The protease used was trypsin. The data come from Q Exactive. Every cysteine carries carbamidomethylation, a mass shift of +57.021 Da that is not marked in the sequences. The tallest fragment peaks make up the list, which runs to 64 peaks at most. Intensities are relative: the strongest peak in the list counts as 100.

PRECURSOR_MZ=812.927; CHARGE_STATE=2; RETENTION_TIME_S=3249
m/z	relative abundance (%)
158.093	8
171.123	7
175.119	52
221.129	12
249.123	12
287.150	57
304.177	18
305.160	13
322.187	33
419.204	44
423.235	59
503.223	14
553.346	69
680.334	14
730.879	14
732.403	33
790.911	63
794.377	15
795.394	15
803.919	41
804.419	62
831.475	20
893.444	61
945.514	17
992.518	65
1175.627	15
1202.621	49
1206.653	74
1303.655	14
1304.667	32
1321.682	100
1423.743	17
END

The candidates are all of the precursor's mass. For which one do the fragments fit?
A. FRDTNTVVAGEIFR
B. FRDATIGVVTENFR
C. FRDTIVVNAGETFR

Choose C, FRDTIVVNAGETFR. Matching the b and y ions to the spectrum gives 7 for A, 7 for B and 16 for C.

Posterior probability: 99%
Peak identities:
175.119 y1
322.187 y2
423.235 y3
680.334 y6
794.377 y7
893.444 y8
992.518 y9
1206.653 y11
1321.682 y12
304.177 b2
419.204 b3
732.403 b6
831.475 b7
945.514 b8
1202.621 b11
1303.655 b12
158.093 y1-NH3
305.160 y2-NH3
730.879 y13-NH3 2+
287.150 b2-NH3
503.223 b4-NH3
803.919 precursor-H2O 2+
804.419 precursor-NH3 2+
221.129 TF-CO internal
249.123 TF internal